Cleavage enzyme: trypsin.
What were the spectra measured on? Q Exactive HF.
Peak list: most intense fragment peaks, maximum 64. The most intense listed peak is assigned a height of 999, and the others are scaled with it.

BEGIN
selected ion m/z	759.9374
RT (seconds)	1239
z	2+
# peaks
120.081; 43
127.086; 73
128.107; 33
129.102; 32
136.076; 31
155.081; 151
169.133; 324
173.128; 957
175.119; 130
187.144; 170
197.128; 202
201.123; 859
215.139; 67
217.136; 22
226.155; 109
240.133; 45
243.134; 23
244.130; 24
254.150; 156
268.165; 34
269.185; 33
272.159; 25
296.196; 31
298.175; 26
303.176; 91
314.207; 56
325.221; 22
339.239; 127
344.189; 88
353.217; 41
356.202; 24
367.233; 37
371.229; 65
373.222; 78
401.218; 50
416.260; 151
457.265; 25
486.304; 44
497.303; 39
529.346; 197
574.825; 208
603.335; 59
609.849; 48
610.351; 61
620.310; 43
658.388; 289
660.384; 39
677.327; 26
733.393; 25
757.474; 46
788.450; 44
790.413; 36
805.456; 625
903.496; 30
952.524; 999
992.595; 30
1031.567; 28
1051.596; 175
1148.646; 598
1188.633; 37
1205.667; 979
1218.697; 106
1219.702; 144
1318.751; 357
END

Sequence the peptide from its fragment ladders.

For precursor m/z 759.9374 and charge 2+: neutral mass 1517.860 Da.

y series | from C-terminus | start H2O + H+ (19.018):
y1 175.119: +156.101 = R
y2 303.176: +128.057 = Q
y3 416.260: +113.084 = L/I
y4 529.346: +113.086 = L/I
y5 658.388: +129.042 = E
y6 805.456: +147.068 = F
y7 952.524: +147.068 = F
y8 1051.596: +99.072 = V
y9 1148.646: +97.050 = P
y10 1205.667: +57.021 = G
y11 1318.751: +113.084 = L/I
Last y ion to whole peptide (MH+): 200.12 = possibly L/I + S, or T + V (order not shown)

Reading the b ions from the N-terminus, with a proton (1.007) as the start:
b2 201.123: +200.116 = possibly L/I + S, or T + V (order not shown)
b3 314.207: +113.084 = L/I
b4 371.229: +57.022 = G

Reading, N- to C-terminus: (200.116 Da)LGPVFFELLQR (unresolved stretches are given as masses). Mass does not tell L from I, so L stands for either.

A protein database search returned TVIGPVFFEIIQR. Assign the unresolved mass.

200.116 = TV (calculated 200.116)
Its calculated mass is 1517.861 Da, and the precursor gives 1517.860.

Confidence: almost certain
Matched peaks: 120.08 imm F, 127.09 int(GP-CO), 155.08 int(GP), 169.13 int(PV-CO), 173.13 a2, 175.12 y1, 197.13 int(PV), 201.12 b2, 215.14 int(EI-CO), 243.13 int(EI), 254.15 int(GPV), 268.17 int(IGP), 296.20 b3-H2O, 303.18 y2, 314.21 b3, 353.22 b4-H2O, 367.23 int(VIGP), 371.23 b4, 401.22 int(GPVF), 416.26 y3, 529.35 y4, 574.83 y9^2, 603.34 y10^2, 620.31 int(PVFFE), 658.39 y5, 733.39 int(PVFFEI), 805.46 y6, 952.52 y7, 1051.60 y8, 1148.65 y9, 1188.63 y10-NH3, 1205.67 y10, 1318.75 y11